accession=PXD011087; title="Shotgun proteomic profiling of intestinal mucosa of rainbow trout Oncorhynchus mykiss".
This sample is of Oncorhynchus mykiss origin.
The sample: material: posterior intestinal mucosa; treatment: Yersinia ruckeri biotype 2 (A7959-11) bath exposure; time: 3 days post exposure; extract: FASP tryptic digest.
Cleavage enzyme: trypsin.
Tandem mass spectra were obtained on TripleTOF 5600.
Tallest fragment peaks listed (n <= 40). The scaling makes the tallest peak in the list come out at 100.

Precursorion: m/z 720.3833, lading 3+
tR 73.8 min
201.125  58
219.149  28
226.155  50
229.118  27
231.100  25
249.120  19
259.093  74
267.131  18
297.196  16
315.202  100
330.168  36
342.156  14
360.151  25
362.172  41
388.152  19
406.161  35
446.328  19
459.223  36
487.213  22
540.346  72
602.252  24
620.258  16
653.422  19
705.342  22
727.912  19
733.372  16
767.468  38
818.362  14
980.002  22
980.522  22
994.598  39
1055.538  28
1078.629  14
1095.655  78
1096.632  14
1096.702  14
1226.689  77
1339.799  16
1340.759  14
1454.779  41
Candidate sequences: {"TVEEFVDIMTNLNLPKPAK": "very high"}
Explained intensity: 71%
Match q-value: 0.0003
Order not fixed by the main ion series: T1-V2, E4-V6, N11-L12, P15-K16, P17-K19
Peak labels:
315.202 y3
1095.655 y10
1226.689 y11
259.093 internal-EE
540.346 y5
201.125 b2
226.155 internal-PK
362.172 internal-FVD
1454.779 y13
994.598 y9
767.468 y7
459.223 internal-VDIM
330.168 b3
406.161 internal-EEF
229.118 internal-VE
705.342 b6
980.002 y17 2+
653.422 y6
727.912 y13 2+
1339.799 y12
1078.629 y10-NH3